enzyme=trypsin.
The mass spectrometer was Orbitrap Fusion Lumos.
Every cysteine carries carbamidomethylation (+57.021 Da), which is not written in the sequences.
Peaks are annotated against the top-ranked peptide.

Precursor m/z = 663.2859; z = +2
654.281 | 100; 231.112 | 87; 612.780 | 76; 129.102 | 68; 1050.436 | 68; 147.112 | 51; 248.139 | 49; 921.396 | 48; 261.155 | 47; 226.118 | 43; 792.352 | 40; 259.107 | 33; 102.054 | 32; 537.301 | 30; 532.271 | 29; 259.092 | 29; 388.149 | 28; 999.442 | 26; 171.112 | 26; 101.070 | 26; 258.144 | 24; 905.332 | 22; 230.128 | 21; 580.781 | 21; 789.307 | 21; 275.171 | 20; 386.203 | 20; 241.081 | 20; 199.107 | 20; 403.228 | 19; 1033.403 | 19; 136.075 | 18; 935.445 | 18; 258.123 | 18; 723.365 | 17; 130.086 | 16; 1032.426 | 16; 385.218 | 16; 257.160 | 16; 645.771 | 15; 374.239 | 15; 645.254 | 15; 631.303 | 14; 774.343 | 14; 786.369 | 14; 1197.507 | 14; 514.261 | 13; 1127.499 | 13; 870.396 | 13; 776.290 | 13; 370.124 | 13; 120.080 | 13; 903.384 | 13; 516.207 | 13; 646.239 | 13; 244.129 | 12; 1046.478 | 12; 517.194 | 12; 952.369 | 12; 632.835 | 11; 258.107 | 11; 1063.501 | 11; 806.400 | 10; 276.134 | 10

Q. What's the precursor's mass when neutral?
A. It comes to 1324.557 Da, via (m/z − 1.00728) × 2.

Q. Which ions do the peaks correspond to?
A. 101.070 a1, 102.054 E immonium, 120.080 F immonium, 129.102 y1-H2O, 130.086 y1-NH3, 147.112 y1, 241.081 int. EE-H2O, 248.139 a2, 257.160 y2-H2O, 258.107 int. EQ, 258.123 b2-H2O, 258.144 y2-NH3, 259.092 int. EE, 259.107 b2-NH3, 275.171 y2, 276.134 b2, 385.218 y3-H2O, 386.203 y3-NH3, 388.149 b3-NH3, 403.228 y3, 514.261 y4-H2O, 516.207 b4-H2O, 517.194 b4-NH3, 532.271 y4, 645.254 b5-H2O, 646.239 b5-NH3, 654.281 parent-H2O²⁺, 774.343 y6-H2O, 776.290 b6-H2O, 792.352 y6, 903.384 y7-H2O, 905.332 b7-H2O, 921.396 y7, 1032.426 y8-H2O, 1050.436 y8, 1197.507 y9

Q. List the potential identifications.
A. QFEEEMEQQK
Conf.: 99%
Next best: none in contention
Probable co-eluting peptide: TPQEM[Oxidation]ADYLNK, 2+, precursor 663.30. Ions: 199.107 b2, 261.155 y2, 374.239 y3, 537.301 y4, 723.365 y6, 789.307 b7, 870.396 y7, 952.369 b8, 999.442 y8, 1127.499 y9